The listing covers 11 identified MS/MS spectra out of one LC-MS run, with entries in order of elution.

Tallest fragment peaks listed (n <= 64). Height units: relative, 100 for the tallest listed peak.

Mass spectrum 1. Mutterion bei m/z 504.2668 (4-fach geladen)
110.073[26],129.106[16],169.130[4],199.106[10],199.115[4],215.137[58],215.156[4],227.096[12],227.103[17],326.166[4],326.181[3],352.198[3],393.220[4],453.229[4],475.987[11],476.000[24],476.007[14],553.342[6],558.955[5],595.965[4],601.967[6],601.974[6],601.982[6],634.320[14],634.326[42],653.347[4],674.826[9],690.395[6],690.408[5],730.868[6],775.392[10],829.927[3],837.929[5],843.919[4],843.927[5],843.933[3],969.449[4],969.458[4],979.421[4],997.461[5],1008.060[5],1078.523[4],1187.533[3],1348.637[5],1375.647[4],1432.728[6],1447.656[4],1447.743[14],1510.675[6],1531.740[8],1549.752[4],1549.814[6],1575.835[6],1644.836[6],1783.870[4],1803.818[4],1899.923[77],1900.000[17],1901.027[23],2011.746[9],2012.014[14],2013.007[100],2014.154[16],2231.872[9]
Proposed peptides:
#1 IPEVKVHSGRGAGAESSHPV | 90%
Backbone bonds with an ion: 8 of 19 | Organism: Homo sapiens
Peaks accounted for:
215.137 y2
352.198 y3
1348.637 y14
674.826 y14++
1447.743 y15
837.929 y17++
558.955 y17+++
601.974 y18+++
1901.027 y19
634.326 y19+++
476.000 y19++++
1575.835 b16
1644.836 b17-H2O
326.166 int. PEV
553.342 int. PEVKV
690.395 int. PEVKVH
110.073 H immonium

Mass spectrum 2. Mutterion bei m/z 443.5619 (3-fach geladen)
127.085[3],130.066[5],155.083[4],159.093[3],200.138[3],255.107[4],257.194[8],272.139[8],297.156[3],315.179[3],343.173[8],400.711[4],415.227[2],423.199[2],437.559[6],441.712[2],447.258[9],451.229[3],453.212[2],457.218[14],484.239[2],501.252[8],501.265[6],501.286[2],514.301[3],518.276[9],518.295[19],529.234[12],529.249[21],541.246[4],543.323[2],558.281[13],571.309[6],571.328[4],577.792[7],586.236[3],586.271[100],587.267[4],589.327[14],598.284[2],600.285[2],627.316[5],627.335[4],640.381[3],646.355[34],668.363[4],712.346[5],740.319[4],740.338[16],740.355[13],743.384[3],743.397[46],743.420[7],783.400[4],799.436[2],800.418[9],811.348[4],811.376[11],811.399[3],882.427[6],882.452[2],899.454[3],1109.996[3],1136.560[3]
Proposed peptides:
#1 RDAWGPGAAKSGVG | 99%
Backbone bonds with an ion: 10 of 13 | Organism: Homo sapiens
Peaks accounted for:
447.258 y5
518.295 y6
589.327 y7
646.355 y8
743.397 y9
800.418 y10
400.711 y10++
272.139 b2
343.173 b3
529.249 b4
586.271 b5
740.355 b7
811.376 b8
882.427 b9
441.712 b9++
577.792 b12++
627.316 b13++
501.265 y6-NH3
571.328 y7-H2O
783.400 y10-NH3
255.107 b2-NH3
1136.560 b12-H2O
315.179 a3
501.252 a4
558.281 a5
712.346 a7
437.559 parent-H2O+++
127.085 int. GP-CO
155.083 int. GP
200.138 int. AK
297.156 int. PGAA
159.093 W immonium
587.267 b5 13C

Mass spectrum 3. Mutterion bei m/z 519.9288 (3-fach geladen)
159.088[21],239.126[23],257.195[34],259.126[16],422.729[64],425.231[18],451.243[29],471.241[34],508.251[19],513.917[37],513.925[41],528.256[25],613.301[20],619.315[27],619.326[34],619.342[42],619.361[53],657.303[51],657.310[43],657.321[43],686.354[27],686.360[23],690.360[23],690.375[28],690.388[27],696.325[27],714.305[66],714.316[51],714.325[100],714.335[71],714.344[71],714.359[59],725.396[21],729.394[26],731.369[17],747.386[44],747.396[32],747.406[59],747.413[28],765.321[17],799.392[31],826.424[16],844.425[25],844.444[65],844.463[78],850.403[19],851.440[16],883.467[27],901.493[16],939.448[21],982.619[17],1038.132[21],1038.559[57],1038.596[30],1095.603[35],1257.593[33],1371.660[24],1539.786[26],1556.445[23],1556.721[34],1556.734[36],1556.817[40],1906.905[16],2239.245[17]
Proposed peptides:
#1 QRDAWGPGAAKSGVGT | 90%
Backbone bonds with an ion: 7 of 15 | Organism: Homo sapiens
Peaks accounted for:
619.342 y7
690.375 y8
747.396 y9
844.444 y10
422.729 y10++
901.493 y11
451.243 y11++
471.241 b4
657.310 b5
714.335 b6
939.448 b9
613.301 b12++
729.394 y9-H2O
826.424 y10-H2O
883.467 y11-H2O
696.325 b6-H2O
850.403 b8-H2O
513.925 parent-H2O+++

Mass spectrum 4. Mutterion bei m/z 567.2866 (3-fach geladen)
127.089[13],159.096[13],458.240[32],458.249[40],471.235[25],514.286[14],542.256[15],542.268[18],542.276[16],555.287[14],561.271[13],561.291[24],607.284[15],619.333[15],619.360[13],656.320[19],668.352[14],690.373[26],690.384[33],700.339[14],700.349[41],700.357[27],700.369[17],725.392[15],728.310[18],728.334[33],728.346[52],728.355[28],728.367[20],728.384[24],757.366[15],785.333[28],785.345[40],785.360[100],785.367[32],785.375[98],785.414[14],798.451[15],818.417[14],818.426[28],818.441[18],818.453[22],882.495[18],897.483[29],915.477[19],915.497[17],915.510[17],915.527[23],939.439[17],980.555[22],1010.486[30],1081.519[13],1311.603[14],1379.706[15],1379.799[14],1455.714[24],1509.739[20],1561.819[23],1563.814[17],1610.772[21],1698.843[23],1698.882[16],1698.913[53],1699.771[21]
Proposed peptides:
#1 AQRDAWGPGAAKSGVGTA | 99%
Backbone bonds with an ion: 10 of 17 | Organism: Homo sapiens
Peaks accounted for:
619.333 y7
690.373 y8
818.441 y10
915.497 y11
458.249 y11++
471.235 b4
542.268 b5
728.346 b6
785.367 b7
939.439 b9
1010.486 b10
1081.519 b11
1509.739 b16
1610.772 b17
897.483 y11-H2O
668.352 b14-H2O++
700.349 a6
757.366 a7
561.291 parent-H2O+++

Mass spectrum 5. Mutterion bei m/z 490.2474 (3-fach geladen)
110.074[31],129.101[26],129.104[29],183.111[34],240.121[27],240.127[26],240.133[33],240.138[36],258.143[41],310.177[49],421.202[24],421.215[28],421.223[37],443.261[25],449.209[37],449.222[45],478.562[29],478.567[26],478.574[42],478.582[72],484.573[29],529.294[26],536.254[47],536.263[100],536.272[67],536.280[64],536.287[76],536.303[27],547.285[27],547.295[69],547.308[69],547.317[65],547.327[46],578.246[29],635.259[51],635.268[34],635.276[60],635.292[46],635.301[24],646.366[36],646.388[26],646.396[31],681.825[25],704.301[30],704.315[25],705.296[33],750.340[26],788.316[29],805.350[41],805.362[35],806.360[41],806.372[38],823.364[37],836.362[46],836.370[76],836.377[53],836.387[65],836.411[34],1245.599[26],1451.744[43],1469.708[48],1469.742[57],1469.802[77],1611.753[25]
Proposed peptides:
#1 [Gln->pyro-Glu]-QVTHEGSTVEKTVA | 90%
Backbone bonds with an ion: 5 of 13
Peaks accounted for:
547.308 y5
646.388 y6
449.209 b4
578.246 b5
635.276 b6
823.364 b8
529.294 y5-H2O
704.301 b7-H2O
705.296 b7-NH3
805.350 b8-H2O
806.360 b8-NH3
681.825 b13-NH3++
183.111 a2
421.215 a4
484.573 parent-NH3+++
110.074 H immonium

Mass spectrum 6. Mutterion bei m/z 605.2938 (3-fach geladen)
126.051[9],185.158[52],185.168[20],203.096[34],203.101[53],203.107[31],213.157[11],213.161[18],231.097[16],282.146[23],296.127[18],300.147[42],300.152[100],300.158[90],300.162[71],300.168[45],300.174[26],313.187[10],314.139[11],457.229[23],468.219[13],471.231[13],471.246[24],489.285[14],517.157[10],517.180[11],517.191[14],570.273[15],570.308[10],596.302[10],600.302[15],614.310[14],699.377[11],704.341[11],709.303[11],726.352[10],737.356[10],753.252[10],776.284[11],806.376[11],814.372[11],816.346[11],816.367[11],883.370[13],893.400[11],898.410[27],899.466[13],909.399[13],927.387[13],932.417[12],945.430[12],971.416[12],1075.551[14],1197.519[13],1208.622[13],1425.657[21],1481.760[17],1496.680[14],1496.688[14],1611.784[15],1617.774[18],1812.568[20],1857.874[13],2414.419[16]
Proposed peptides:
#1 VIEEVEDSKPDTTAPPS | 99%
Backbone bonds with an ion: 8 of 16 | Organism: Homo sapiens
Peaks accounted for:
203.101 y2
300.158 y3
457.229 y9++
213.161 b2
471.246 b4
570.308 b5
699.377 b6
814.372 b7
1611.784 b15
806.376 b15++
282.146 y3-H2O
883.370 b8-H2O
1425.657 b13-H2O
1496.688 b14-H2O
185.168 a2
296.127 int. PDT-H2O
313.187 int. SKP
314.139 int. PDT

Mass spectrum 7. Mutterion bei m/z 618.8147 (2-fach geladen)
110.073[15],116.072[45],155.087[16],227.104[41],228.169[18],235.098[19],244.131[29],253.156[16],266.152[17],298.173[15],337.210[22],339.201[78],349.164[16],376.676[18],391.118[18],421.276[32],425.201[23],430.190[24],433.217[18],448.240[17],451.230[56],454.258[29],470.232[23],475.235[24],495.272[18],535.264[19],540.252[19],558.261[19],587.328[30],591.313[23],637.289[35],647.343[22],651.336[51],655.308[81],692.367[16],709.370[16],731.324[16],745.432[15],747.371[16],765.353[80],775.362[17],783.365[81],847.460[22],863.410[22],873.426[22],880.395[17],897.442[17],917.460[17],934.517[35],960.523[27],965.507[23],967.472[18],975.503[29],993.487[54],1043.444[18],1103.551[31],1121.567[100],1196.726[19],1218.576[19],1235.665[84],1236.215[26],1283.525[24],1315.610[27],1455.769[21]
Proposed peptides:
#1 GAPTGSSPQPLQP | 99%
Backbone bonds with an ion: 6 of 12 | Organism: Homo sapiens
Peaks accounted for:
116.072 y1
244.131 y2
454.258 y4
558.261 b7
655.308 b8
783.365 b9
880.395 b10
993.487 b11
1121.567 b12
227.104 y2-NH3
339.201 y3-H2O
540.252 b7-H2O
637.289 b8-H2O
765.353 b9-H2O
863.410 b10-NH3
975.503 b11-H2O
1103.551 b12-H2O
965.507 a11
430.190 int. PTGSS

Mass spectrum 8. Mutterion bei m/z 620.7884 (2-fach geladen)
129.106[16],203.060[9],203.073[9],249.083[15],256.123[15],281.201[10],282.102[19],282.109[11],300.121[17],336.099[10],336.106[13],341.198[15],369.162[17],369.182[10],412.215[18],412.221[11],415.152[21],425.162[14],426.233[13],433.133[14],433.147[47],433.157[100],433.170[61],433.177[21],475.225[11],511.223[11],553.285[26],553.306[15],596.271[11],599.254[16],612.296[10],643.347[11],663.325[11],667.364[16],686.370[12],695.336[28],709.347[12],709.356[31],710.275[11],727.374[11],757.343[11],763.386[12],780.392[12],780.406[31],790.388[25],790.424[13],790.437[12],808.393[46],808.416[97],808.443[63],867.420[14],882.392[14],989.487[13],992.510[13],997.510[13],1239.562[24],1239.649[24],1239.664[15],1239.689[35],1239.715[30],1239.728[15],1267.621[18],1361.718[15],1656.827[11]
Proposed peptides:
#1 LPASPDAGVPSDD | 90%
Backbone bonds with an ion: 4 of 12 | Organism: Homo sapiens
Peaks accounted for:
336.106 y3
433.157 y4
709.356 b8
992.510 b11
415.152 y4-H2O
282.109 int. SPD-H2O
300.121 int. SPD

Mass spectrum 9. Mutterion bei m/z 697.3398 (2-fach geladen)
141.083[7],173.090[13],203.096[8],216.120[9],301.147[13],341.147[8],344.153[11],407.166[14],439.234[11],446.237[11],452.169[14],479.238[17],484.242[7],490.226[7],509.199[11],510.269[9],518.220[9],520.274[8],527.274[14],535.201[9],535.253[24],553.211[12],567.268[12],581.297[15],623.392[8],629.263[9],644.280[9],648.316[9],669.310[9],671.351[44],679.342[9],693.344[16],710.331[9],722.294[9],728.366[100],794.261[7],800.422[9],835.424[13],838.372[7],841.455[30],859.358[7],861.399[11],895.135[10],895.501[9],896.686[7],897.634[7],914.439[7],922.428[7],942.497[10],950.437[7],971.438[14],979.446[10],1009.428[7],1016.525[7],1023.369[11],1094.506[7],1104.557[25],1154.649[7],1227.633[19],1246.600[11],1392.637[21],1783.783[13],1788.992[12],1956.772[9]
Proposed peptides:
#1 [Gln->pyro-Glu]-QQDPTLGGPARAAE | 99%
Backbone bonds with an ion: 8 of 13 | Organism: Homo sapiens
Peaks accounted for:
446.237 y4
671.351 y7
728.366 y8
841.455 y9
942.497 y10
520.274 y11++
452.169 b4
553.211 b5
1104.557 b11
1246.600 b13
710.331 y8-H2O
535.201 b5-H2O
648.316 b6-H2O
341.147 int. QDP

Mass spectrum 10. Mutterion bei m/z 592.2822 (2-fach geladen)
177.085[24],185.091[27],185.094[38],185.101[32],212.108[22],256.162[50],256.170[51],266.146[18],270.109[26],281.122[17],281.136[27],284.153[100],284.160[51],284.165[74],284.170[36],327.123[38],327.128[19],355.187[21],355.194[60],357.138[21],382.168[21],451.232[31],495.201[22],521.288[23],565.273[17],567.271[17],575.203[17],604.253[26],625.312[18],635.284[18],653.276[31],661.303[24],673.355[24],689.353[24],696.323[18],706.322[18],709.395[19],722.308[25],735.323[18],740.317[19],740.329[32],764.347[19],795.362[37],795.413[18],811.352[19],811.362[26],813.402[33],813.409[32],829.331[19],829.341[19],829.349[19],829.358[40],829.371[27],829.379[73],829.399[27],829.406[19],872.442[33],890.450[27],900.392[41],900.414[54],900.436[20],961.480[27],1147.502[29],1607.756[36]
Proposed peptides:
#1 [Acetyl]-AAVAPAGPGDSASA | 90%
Backbone bonds with an ion: 6 of 13 | Organism: Homo sapiens
Peaks accounted for:
177.085 y2
604.253 y7
661.303 y8
829.371 y10
900.414 y11
185.091 b2
284.160 b3
355.194 b4
811.362 y10-H2O
266.146 b3-H2O
256.162 a3
270.109 int. PGD
327.128 int. GPGD
357.138 int. PGDS

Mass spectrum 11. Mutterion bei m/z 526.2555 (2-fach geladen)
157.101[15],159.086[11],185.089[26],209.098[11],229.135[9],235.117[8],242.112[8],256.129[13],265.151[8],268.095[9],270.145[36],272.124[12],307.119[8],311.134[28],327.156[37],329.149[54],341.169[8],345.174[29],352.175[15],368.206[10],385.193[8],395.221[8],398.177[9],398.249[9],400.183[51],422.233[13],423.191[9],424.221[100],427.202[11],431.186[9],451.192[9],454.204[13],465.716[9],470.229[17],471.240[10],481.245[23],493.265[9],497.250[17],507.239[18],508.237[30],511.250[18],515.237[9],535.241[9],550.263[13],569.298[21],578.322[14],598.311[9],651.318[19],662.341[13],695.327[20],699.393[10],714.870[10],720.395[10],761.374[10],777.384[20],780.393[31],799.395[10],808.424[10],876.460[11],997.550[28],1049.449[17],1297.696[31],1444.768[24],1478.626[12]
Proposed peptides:
#1 [Acetyl]-AASGAVEPGPPG | 99%
Backbone bonds with an ion: 6 of 11 | Organism: Homo sapiens
Peaks accounted for:
270.145 y3
424.221 y5
780.393 y9
185.089 b2
272.124 b3
329.149 b4
400.183 b5
535.241 y6-H2O
311.134 b4-H2O
481.245 b6-H2O
157.101 a2

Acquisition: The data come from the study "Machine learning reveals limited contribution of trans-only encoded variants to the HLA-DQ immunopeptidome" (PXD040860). The biological material was derived from Homo sapiens. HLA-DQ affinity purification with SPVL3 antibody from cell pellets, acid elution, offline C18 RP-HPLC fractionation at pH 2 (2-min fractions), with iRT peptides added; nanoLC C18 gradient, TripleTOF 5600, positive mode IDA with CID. Experimental condition: run type: fraction series; strain: IHW09043; material: HLA-homozygous B lymphoblastoid cells; medium: RPMI with 15% fetal bovine serum and sodium pyruvate; extract: HLA-DQ-bound peptides (SPVL3 antibody affinity eluate); fraction: RP-HPLC fraction 17. Protease: none. The mass spectrometer used for acquisition was TripleTOF 5600.